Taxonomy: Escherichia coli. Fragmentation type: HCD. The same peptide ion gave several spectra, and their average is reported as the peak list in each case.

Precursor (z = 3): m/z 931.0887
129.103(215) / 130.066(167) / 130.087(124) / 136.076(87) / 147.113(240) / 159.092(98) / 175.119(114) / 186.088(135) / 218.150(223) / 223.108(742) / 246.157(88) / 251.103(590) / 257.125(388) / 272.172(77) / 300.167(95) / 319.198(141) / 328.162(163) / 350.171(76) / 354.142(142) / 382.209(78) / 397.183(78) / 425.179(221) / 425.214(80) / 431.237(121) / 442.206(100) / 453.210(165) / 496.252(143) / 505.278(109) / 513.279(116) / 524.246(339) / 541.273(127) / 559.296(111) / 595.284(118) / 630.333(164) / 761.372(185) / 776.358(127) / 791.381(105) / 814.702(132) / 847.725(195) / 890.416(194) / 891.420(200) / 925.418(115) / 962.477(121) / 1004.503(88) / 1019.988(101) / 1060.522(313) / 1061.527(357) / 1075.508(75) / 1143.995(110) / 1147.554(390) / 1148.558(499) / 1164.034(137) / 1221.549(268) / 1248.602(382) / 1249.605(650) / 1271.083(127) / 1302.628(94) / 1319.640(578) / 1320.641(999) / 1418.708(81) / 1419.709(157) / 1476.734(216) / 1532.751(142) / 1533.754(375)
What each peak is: 223.108 a2; 251.103 b2; 1221.549 y19²⁺; 147.113 y1; 218.150 y2; 129.103 y1-H2O; 891.420 y7; 847.725 y20³⁺; 319.198 y3; 1164.034 y18²⁺; 814.702 y19³⁺; 1271.083 y20²⁺; 130.087 y1-NH3; 962.477 y15²⁺; 925.418 p-NH3³⁺; 1143.995 b18²⁺; 505.278 y4; 791.381 y12²⁺; 1019.988 y16²⁺; 159.092 immonium W; 136.076 immonium Y; 350.171 b3; 1075.508 y17-NH3²⁺
Potential peptides:
1. SYVDC[+57.0215]QDKVDELYERQEEWTAK [0.99]
Modifications: carbamidomethylation on C5
Elemental formula: C120H179N31O44S
Monoisotopic mass: 2790.2443 Da
Backbone bonds with an ion: 11 of 21